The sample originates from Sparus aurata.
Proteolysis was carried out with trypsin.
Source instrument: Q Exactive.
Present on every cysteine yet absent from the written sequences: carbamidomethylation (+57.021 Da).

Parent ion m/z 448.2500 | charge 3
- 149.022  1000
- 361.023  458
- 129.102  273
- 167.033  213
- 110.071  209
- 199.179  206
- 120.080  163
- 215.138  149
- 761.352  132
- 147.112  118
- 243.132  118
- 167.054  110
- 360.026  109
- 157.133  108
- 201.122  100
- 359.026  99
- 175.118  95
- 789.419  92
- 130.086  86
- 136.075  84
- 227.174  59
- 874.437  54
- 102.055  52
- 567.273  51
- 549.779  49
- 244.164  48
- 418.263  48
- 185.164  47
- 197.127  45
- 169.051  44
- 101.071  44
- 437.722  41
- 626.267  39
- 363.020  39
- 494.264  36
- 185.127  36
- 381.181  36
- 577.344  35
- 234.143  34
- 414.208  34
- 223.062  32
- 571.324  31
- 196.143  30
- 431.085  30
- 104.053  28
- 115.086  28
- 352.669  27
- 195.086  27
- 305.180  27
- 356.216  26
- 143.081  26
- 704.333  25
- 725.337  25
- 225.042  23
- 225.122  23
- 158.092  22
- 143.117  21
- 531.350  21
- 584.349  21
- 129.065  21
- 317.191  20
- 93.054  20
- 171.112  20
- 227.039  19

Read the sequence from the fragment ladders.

The precursor's neutral mass is 1341.728 Da, given m/z 448.2500 and charge 3+.

y series, C-terminal residue first, counted from water plus a proton (19.018):
y1 147.112: +128.094 = K
y? 567.273: +420.161 = a stretch that the mass alone does not identify
y? 704.333: +137.060 = H
y? 761.352: +57.019 = G
y? 874.437: +113.085 = L/I
Interval from the last y ion to the full peptide (MH+): 468.30 = a stretch that the mass alone does not identify

The b-ion series, read from the N-terminus, with a start of 1.007 (one proton):
b2 227.174: +226.167 = a gap consistent with L/I + L/I
b3 356.216: +129.042 = E

Joining the ladders at b 356.216 and y 874.437: 113.09 = L/I

Partial sequence: [226.167 Da]ELLGH[420.161 Da]K. L stands for leucine or isoleucine, which have the same mass.

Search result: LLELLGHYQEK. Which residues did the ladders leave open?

226.167: LL, 226.168 by calculation
420.161: YQE, 420.164 by calculation
The whole peptide comes to 1341.729 Da, against 1341.728 measured.

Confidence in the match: confident, 99%
Fragment annotation: 147.112 y1+ +K | 567.273 y4+ +YQE | 704.333 y5+ +H | 352.669 y5++ | 761.352 y6+ +G | 381.181 y6++ | 874.437 y7+ +L | 437.722 y7++ | 494.264 y8++ +L | 227.174 b2+ +LL | 356.216 b3+ +E | 129.102 y1-H2O+ | 130.086 y1-NH3+ | 549.779 y9-H2O++ | 199.179 a2+ | 101.071 imm Q | 102.055 imm E | 110.071 imm H | 136.075 imm Y